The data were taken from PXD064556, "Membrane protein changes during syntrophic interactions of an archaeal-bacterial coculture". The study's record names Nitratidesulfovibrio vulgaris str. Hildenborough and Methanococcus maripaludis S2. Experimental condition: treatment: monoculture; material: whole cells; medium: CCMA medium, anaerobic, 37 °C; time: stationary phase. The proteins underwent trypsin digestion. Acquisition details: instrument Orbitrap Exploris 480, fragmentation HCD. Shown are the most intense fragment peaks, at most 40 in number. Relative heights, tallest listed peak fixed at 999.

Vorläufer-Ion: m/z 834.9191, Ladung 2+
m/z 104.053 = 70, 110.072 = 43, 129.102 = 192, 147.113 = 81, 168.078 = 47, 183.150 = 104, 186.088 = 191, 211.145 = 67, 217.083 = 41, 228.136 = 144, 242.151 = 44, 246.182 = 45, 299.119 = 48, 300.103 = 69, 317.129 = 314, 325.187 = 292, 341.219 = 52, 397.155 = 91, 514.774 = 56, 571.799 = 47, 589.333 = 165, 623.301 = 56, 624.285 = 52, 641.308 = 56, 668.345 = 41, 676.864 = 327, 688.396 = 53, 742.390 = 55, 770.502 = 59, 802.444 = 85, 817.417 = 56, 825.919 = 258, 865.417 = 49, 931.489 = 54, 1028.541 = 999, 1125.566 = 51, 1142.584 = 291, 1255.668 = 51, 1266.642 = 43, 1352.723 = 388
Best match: QGMPLNPENVGNTAVK (90%)
Modified residues: none
Molecular formula: C70H117N21O24S
Protein: UPF0200 protein MMP1282 (MMP1282, Q6LXR7)
Position in protein: 42-57
Protein's organism: Methanococcus maripaludis
Residues whose order the peaks leave open: Q1-G2, G11-A14
Fragment annotation:
mz,ion
104.053,M immonium
129.102,y1-H2O
147.113,y1
168.078,b2-H2O
183.150,internal PL-CO
186.088,b2
211.145,internal PL
228.136,internal LN
246.182,y2
299.119,b3-H2O
300.103,b3-NH3
317.129,b3
325.187,internal PLN
397.155,b4-NH3
514.774,y10 2+
571.799,y11 2+
589.333,y6
623.301,b6-H2O
624.285,b6-NH3
641.308,b6
668.345,y13-NH3 2+
676.864,y13 2+
688.396,y7
742.390,y14 2+
802.444,y8
825.919,p-H2O 2+
931.489,y9
1028.541,y10
1125.566,y11-NH3
1142.584,y11
1255.668,y12
1352.723,y13